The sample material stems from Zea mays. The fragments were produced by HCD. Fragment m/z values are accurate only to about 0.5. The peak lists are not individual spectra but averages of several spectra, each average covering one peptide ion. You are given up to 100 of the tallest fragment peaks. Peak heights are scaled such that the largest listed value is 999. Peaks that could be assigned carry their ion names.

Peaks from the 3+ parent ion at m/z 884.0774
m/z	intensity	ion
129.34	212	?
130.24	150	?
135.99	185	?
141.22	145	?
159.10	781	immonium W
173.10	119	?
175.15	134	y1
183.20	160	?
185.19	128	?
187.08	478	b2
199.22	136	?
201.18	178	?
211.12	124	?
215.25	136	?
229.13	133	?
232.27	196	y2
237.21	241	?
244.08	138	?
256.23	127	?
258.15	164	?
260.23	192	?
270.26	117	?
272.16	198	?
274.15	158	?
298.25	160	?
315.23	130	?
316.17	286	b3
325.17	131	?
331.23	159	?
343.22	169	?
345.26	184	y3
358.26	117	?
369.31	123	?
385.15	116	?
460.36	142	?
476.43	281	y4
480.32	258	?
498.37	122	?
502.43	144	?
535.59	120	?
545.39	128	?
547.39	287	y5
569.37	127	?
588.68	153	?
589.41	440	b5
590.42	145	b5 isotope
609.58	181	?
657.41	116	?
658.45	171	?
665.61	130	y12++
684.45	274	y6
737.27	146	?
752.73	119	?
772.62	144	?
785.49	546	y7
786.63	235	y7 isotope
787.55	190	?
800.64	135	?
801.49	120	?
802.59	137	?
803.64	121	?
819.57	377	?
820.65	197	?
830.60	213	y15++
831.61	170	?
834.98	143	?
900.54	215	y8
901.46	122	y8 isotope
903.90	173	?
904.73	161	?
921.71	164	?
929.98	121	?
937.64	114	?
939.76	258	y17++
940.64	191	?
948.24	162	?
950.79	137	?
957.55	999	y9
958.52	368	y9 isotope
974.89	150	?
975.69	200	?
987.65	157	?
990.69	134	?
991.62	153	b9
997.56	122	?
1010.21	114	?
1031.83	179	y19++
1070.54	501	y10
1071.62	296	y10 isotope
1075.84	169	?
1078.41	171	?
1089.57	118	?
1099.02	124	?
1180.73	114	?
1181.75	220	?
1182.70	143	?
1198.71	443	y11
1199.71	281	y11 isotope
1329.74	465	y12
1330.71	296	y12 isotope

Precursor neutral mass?
Neutral mass: 2649.210 Da; formula: (m/z − 1.00728) × 3.

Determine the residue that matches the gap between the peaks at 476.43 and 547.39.
Taking the difference yields 70.96, in agreement with alanine (A), residue mass 71.04.

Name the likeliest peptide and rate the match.
  GEEWSLAAFSGWMQLGDTHAMLGR (confidence 0.99)

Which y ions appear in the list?
y1, y2, y3, y4, y5, y6, y7, y8, y9, y10, y11, y12, y15, y17 and y19.

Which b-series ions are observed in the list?
b2, b3, b5 and b9.